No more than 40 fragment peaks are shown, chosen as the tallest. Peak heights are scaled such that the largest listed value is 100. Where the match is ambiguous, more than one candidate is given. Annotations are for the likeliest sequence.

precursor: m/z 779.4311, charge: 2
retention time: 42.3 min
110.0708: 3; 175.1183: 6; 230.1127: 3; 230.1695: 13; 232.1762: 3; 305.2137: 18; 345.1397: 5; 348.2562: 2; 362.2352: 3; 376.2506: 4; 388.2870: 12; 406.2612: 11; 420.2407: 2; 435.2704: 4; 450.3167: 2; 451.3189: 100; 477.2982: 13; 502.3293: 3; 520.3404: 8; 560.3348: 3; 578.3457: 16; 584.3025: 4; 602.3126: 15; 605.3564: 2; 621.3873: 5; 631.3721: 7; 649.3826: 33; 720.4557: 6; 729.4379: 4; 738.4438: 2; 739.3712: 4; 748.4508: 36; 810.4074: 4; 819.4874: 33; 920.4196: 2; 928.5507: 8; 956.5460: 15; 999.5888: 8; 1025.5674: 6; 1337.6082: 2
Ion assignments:
* 110.0708 = immonium H
* 305.2137 = whole tag
* 406.2612 = b1
* 451.3189 = y1
* 477.2982 = b2
* 560.3348 = b3-H2O
* 578.3457 = b3
* 584.3025 = y2-H2O
* 602.3126 = y2
* 621.3873 = a4
* 631.3721 = b4-H2O
* 649.3826 = b4
* 720.4557 = a5
* 739.3712 = y3
* 748.4508 = b5
* 810.4074 = y4
* 819.4874 = b6
* 928.5507 = a7
* 956.5460 = b7
Best candidate: [+304.2071]-TATAVAHC[+47.9847]K[+304.2071]
Match confidence: probable
Share of listed intensity explained: 77%
Backbone bonds with an ion: 8 of 8
Protein match: Small ribosomal subunit protein uS9 (Rps16, P14131)
Location: 18-26
Taxon: Mus musculus
Precursor neutral mass: 1556.848 Da
Order not shown by the fragments: none

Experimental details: The sample was taken from Mus musculus. Proteins were cut into peptides with trypsin. These spectra were measured on Orbitrap Fusion Lumos.